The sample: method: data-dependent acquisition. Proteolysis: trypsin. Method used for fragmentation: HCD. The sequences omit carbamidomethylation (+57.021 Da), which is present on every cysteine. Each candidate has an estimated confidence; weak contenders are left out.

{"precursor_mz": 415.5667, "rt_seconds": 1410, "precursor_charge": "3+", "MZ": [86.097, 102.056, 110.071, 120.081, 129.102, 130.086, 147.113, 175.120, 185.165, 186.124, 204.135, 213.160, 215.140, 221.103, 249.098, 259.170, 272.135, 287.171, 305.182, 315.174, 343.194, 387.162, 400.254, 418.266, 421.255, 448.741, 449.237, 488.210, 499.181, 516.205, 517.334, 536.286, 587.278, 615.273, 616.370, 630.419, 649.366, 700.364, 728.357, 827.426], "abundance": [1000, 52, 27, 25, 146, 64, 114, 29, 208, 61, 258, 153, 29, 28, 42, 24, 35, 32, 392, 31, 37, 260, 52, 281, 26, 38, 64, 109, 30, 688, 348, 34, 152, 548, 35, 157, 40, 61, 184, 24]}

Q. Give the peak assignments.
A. 147.113 (y1 +K); 204.135 (y2 +G); 305.182 (y3 +T); 418.266 (y4 +L); 517.334 (y5 +V); 259.170 (y5++); 630.419 (y6 +I); 272.135 (b2 +RD); 387.162 (b3 +D); 516.205 (b4 +E); 615.273 (b5 +V); 728.357 (b6 +I); 827.426 (b7 +V); 129.102 (y1-H2O); 130.086 (y1-NH3); 186.124 (y2-H2O); 287.171 (y3-H2O); 400.254 (y4-H2O); 421.255 (y8-NH3++); 536.286 (y10-NH3++); 499.181 (b4-NH3); 488.210 (a4); 587.278 (a5); 700.364 (a6); 185.165 (int(VI-CO)); 213.160 (int(VI)); 215.140 (int(LT)); 86.097 (imm. L/I); 102.056 (imm. E)

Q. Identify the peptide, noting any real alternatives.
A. RDDEVIVLTGK
Match confidence: 99%
Other candidates: nothing close